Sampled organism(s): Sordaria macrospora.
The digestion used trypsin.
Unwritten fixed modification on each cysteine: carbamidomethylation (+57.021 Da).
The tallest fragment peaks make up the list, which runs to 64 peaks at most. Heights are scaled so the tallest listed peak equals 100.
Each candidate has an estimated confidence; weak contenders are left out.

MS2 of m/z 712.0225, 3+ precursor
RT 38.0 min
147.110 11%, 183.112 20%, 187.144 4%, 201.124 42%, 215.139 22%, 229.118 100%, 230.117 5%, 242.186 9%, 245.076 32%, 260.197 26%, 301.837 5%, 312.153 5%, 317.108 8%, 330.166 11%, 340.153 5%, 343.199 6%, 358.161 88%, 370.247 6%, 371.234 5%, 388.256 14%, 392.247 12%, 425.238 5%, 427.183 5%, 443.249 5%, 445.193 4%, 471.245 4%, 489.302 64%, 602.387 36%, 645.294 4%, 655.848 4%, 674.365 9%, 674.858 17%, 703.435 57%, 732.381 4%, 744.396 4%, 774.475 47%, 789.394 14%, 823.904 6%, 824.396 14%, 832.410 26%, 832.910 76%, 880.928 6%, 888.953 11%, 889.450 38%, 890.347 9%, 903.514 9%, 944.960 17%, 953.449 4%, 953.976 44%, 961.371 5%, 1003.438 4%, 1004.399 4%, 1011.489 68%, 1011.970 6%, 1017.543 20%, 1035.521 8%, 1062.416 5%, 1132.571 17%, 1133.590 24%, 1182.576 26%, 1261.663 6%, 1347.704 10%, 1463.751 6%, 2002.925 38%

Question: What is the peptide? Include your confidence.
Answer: IDELSNDSKDNEATITQLK (prob. 0.99)

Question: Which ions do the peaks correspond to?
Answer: 187.144: TI-CO internal, 201.124: a2, 215.139: TI internal, 229.118: b2, 242.186: y2-H2O, 245.076: DE internal, 260.197: y2, 317.108: SND internal, 330.166: a3, 340.153: b3-H2O, 343.199: ITQ internal, 358.161: b3, 370.247: y3-H2O, 388.256: y3, 443.249: a4, 445.193: DELS internal, 471.245: b4, 489.302: y4, 602.387: y5, 674.365: y12²⁺, 703.435: y6, 774.475: y7, 823.904: y15-NH3²⁺, 832.410: y15²⁺, 888.953: y16²⁺, 903.514: y8, 944.960: y17-NH3²⁺, 1347.704: y12